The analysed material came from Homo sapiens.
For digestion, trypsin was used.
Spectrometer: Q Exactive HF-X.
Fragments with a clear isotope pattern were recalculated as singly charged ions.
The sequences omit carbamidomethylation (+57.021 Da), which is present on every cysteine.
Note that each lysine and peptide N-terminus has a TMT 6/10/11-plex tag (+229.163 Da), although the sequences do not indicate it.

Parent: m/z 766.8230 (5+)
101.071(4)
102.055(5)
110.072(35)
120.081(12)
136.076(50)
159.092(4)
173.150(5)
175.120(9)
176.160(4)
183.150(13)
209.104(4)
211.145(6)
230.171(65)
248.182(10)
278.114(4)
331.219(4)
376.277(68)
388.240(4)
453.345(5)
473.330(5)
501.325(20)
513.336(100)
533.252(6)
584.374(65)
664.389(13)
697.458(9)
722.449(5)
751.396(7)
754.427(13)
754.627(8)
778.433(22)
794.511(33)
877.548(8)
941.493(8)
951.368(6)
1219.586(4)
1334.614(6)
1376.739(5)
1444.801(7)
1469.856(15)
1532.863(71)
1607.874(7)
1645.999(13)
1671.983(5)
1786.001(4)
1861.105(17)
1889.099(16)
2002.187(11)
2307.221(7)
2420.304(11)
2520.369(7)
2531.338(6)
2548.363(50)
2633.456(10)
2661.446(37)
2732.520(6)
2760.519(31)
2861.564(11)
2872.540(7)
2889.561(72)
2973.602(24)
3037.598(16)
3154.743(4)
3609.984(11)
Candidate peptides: {"TGLYNYYDDEKEKLQIVEM[+15.9949]PLAHK": "confident"}
Modified residues: oxidation on M19; Calculated mass: 3829.0783 Da; Bonds covered: 19 of 23; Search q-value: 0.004; Neutral mass: 3829.079 Da; Residues whose order the peaks leave open: Y7-D8, E10-K13
Annotation: imm. Q = 101.071, imm. E = 102.055, imm. H = 110.072, imm. Y = 136.076, int(PL-CO) = 183.150, int(AH) = 209.104, int(PL) = 211.145, cleaved tag = 230.171, int(YN) = 278.114, b1 = 331.219, y1 = 376.277, b2 = 388.240, a3 = 473.330, b3 = 501.325, y2 = 513.336, y3 = 584.374, b4 = 664.389, y4 = 697.458, b5 = 778.433, y5 = 794.511, y6-CH4SO = 877.548, b6 = 941.493, b8 = 1219.586, b9 = 1334.614, b13 = 2307.221, b14 = 2420.304, a15 = 2520.369, b15-NH3 = 2531.338, b15 = 2548.363, a16 = 2633.456, b16 = 2661.446, a17 = 2732.520, b17 = 2760.519, a18 = 2861.564, b18-NH3 = 2872.540, b18 = 2889.561